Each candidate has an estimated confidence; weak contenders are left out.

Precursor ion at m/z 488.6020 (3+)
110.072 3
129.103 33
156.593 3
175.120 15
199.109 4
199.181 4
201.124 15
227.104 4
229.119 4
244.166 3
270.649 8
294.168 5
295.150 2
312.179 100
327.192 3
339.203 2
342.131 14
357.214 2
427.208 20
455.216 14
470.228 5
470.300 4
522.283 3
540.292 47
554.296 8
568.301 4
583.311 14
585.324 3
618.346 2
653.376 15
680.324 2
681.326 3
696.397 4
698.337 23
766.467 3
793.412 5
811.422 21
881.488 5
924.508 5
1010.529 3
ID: DLKPEN(deam)LILDHR, almost certain
Modified residues: deamidation on N6
Formula: C64H106N18O21
Precursor mass error: +4.2 ppm
Matched intensity: 88%
From protein: cGMP-dependent protein kinase 1 (PRKG1, Q13976)
Species: Homo sapiens
Order not fixed by the main ion series: D1-L2
What each peak is: imm. H at 110.072; y2^2 at 156.593; y1 at 175.120; internal PE-28 at 199.109; a2 at 201.124; internal PE at 227.104; b2 at 229.119; y4^2 at 270.649; y2-18 at 294.168; y2-17 at 295.150; y2 at 312.179; y5^2 at 327.192; b3-18 at 339.203; internal PEN(deam) at 342.131; b3 at 357.214; y3 at 427.208; internal PEN(deam)L at 455.216; internal KPEN(deam) at 470.228; y4-18 at 522.283; y4 at 540.292; y9^2 at 554.296; b10-17^2 at 568.301; b5 at 583.311; y10^2 at 618.346; y5 at 653.376; b6-18 at 680.324; b6 at 698.337; y6 at 766.467; b7-18 at 793.412; b7 at 811.422; y7 at 881.488; b8 at 924.508; y8 at 1010.529

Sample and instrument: Species sampled: Homo sapiens. For digestion, trypsin was used. Fragmentation used: HCD.